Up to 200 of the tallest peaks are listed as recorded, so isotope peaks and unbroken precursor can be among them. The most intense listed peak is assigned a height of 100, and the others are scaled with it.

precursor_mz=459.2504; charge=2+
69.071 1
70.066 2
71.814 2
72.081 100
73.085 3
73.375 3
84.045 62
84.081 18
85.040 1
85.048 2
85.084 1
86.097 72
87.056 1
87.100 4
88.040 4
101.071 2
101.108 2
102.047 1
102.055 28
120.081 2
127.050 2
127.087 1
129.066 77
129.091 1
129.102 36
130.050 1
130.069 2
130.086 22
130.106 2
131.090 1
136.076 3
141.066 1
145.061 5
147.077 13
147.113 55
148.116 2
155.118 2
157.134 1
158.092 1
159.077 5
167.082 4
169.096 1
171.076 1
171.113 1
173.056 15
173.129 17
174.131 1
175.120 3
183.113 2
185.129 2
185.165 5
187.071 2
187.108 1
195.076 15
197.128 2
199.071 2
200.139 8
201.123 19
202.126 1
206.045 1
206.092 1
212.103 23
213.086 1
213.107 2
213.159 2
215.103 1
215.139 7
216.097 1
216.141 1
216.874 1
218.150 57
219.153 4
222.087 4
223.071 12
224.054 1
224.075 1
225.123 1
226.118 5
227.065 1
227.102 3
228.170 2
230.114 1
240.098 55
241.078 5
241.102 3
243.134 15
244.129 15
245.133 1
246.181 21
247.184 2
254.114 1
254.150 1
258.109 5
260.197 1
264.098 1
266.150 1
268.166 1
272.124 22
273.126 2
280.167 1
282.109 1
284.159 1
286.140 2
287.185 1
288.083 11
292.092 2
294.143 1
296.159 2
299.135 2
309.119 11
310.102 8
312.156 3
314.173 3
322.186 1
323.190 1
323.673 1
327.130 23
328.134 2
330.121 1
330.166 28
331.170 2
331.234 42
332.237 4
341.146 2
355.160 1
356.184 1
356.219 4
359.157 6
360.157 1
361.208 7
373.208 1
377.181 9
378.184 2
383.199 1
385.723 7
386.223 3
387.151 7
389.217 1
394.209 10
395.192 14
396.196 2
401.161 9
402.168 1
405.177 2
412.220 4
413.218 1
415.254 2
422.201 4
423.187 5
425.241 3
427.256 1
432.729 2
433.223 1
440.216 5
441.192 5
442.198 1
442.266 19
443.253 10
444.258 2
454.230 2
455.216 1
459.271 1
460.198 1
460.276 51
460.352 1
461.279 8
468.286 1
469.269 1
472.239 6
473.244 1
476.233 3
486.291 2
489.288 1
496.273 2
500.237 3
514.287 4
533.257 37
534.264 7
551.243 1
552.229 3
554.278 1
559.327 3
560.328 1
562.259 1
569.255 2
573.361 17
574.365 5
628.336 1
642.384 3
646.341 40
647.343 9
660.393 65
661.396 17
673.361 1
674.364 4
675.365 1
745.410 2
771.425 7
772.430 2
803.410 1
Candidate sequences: {"EQSLELAK": 0.95}
Modified residues: none; Calculated monoisotopic mass: 916.4866 Da; Precursor error: -0.3 ppm; Explained intensity: 47%; Cleavages seen: 5 of 7; Protein match: TPR domain protein (PBR_1107, D8E017); Neutral mass: 916.486 Da; Stretches of unproven order: E1-Q2, L4-E5
Fragment matches: 86.097 = L/I immonium, 660.393 = y6+, 84.045 = E-H2O immonium, 218.150 = y2+, 147.113 = y1+, 240.098 = b2-H2O+, 331.234 = y3+, 129.102 = y1-H2O+, 102.055 = a1+, 330.166 = internal SLE, 327.130 = b3-H2O+, 130.086 = y1-NH3+, 442.266 = y4-H2O+, 201.123 = y2-NH3+, 84.081 = K-NH3 immonium, 661.396 = y6+ iso1, 573.361 = y5+, 443.253 = y4-NH3+, 200.139 = y2-H2O+, 385.723 = y7-H2O++, 771.425 = y7-NH3+, 258.109 = b2+, 440.216 = b4-H2O+, 574.365 = y5+ iso1, 332.237 = y3+ iso1, 219.153 = y2+ iso1, 356.219 = internal LEL, 87.100 = L/I immonium iso1, 312.156 = internal SLE-H2O, 314.173 = internal ELA, 386.223 = y7-H2O++ iso1, 642.384 = y6-H2O+, 241.102 = b2-H2O+ iso1, 328.134 = b3-H2O+ iso1, 331.170 = internal SLE iso1, 101.071 = Q immonium, 101.108 = K immonium, 148.116 = y1+ iso1, 569.255 = b5-H2O+, 296.159 = internal ELA-H2O, 772.430 = y7-NH3+ iso1, 444.258 = y4-NH3+ iso1, 85.048 = E-H2O immonium iso1, 287.185 = y5++, 427.256 = internal LELA, 322.186 = y6-NH3++, 202.126 = y2-NH3+ iso1, 230.114 = a2+, 131.090 = y1-NH3+ iso1, 85.084 = K-NH3 immonium iso1
Apparently also in the isolation window: DGVIGDDVK/2 at m/z 459.23, with 173.056 = b2+, 246.181 = y2+, 272.124 = b3+, 361.208 = y3+, 476.233 = y4+, 533.257 = y5+, 646.341 = y6+, 745.410 = y7+

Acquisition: Species of origin: Segatella baroniae B14. Digestion protease: trypsin. Acquired on Q Exactive HF with HCD.